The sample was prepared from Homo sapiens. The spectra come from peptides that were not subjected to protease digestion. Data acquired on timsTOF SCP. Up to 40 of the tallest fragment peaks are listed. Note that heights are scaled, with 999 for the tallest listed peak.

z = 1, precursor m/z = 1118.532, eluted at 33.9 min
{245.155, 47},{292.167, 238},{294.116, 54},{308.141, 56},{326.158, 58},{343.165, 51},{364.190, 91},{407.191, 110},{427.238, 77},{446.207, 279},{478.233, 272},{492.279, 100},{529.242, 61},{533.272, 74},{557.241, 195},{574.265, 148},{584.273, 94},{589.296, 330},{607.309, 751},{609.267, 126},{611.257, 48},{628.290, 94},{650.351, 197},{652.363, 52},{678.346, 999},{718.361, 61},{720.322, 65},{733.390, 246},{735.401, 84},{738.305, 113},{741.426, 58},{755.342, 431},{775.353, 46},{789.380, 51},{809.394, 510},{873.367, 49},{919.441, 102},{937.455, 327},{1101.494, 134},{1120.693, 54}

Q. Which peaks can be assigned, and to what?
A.
| m/z | ion |
|---|---|
| 755.34 | y6 |
| 364.19 | b3 +SLY |
| 492.28 | b4 +K |
| 607.31 | b5 +D |
| 678.35 | b6 +A |
| 809.39 | b7 +M |
| 937.46 | b8 +Q |
| 738.31 | y6-17 |
| 589.30 | b5-18 |
| 919.44 | b8-18 |
| 650.35 | a6 |
| 1101.49 | prec-17 |
| 292.17 | int YK |
| 407.19 | int YKD |
| 446.21 | int KDAM |
| 478.23 | int YKDA |

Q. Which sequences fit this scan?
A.
#1 SLYKDAMQY, 0.99

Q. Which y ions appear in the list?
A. y6.

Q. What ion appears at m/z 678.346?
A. That's b6 at m/z 678.346, in other words the first 6 residues (SLYKDA), charge 1+.

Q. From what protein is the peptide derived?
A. Clathrin heavy chain 1 (CLTC, Q00610), residues 1532 to 1540.